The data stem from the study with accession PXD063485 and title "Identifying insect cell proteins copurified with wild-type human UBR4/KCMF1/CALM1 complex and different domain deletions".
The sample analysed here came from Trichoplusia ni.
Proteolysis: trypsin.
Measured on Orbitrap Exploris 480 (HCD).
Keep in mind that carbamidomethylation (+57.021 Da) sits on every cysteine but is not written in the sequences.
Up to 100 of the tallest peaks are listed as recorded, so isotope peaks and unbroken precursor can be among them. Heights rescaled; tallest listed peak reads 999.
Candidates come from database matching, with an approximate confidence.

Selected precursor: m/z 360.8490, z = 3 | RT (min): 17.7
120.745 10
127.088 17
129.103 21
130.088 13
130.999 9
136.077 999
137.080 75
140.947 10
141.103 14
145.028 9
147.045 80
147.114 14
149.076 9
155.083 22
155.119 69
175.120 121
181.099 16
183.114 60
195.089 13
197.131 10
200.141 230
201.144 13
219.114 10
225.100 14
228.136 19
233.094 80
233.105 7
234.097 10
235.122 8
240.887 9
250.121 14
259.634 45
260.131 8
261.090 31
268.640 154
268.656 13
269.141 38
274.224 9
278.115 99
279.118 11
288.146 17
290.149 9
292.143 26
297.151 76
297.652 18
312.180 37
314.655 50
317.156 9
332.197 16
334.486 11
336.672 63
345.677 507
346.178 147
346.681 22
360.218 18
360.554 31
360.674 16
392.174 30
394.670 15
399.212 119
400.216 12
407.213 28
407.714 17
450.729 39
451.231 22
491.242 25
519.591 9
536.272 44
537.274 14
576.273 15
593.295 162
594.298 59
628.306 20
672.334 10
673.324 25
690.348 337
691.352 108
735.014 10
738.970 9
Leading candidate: YNIPGHSHR
Reliability: 0.99
Elemental formula: C47H69N17O13; Precursor mass error: -0.8 ppm; Share of listed intensity explained: 82%; Bonds covered: 7 of 8
Ion assignments:
internal-PG-CO 127.088
imm Y 136.077
imm Y 13C 137.080
internal-PG 155.083
y1 175.120
internal-GH 195.089
internal-NI-CO 200.141
internal-NI-CO 13C 201.144
internal-HS 225.100
internal-NI 228.136
a2 250.121
y4-H2O^2+ 259.634
b2-NH3 261.090
y4^2+ 268.640
y4^2+ 13C 269.141
b2 278.115
b2 13C 279.118
y5-H2O^2+ 288.146
internal-PGH 292.143
y5^2+ 297.151
y5^2+ 13C 297.652
y2 312.180
y6-H2O^2+ 336.672
y6^2+ 345.677
y6^2+ 13C 346.178
y6^2+ 13C2 346.681
y3 399.212
y3 13C 400.216
y8-NH3^2+ 450.729
y8-NH3^2+ 13C 451.231
y4 536.272
y4 13C 537.274
y5-NH3 576.273
y5 593.295
y5 13C 594.298
y6-H2O 672.334
y6-NH3 673.324
y6 690.348
y6 13C 691.352